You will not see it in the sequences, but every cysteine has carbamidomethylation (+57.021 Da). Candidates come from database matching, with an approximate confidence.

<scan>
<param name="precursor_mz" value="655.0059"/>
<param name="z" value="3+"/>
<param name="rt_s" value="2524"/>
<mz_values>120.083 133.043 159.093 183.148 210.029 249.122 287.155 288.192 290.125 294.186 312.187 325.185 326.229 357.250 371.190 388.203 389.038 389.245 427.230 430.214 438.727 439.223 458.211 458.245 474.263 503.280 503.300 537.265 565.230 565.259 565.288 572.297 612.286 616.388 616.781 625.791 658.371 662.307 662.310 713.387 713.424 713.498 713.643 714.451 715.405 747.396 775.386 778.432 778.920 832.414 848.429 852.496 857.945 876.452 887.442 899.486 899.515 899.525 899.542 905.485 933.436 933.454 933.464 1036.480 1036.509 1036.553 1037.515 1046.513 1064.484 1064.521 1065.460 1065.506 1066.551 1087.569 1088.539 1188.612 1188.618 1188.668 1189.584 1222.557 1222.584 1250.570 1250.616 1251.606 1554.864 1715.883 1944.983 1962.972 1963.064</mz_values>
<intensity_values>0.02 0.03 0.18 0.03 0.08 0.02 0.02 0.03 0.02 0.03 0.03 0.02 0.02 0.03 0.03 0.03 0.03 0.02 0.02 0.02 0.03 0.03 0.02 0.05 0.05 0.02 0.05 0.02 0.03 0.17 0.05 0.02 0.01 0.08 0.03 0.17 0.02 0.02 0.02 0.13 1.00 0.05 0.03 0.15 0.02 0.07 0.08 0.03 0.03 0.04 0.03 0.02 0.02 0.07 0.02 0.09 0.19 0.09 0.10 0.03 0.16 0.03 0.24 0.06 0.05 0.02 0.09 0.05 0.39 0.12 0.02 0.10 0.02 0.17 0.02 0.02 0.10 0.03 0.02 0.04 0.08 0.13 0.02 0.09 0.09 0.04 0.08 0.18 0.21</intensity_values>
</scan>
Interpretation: RFTCPLTGMWPINTLR
Probability: 0.99
Next best: none close
Modifications: only the fixed ones
Chemical formula: C88H139N25O22S2
Precursor error: -0.5 ppm
Explained intensity: 53%
Neutral mass: 1961.996 Da
Residues the ladder does not order: R1-C4, T14-R16
Ion assignments:
120.083 → imm F
133.043 → imm C(cam)
159.093 → imm W
249.122 → internal FT
287.155 → b2-NH3
325.185 → internal PIN
388.203 → b6^2
389.245 → y3
430.214 → b7-NH3^2
438.727 → b7^2
503.300 → y4
565.259 → b4
616.388 → y5
616.781 → b10-H2O^2
625.791 → b10^2
662.307 → b5
713.424 → y6
747.396 → a6
775.386 → b6
876.452 → b7
899.515 → y7
933.464 → b8
1036.509 → a9
1064.484 → b9
1087.569 → y9
1188.618 → y10
1222.584 → a10
1250.570 → b10

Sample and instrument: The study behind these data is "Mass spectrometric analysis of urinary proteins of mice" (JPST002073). organism=Mus musculus. Sample details: material: urine. Cleaved with trypsin. Source instrument: TripleTOF 5600.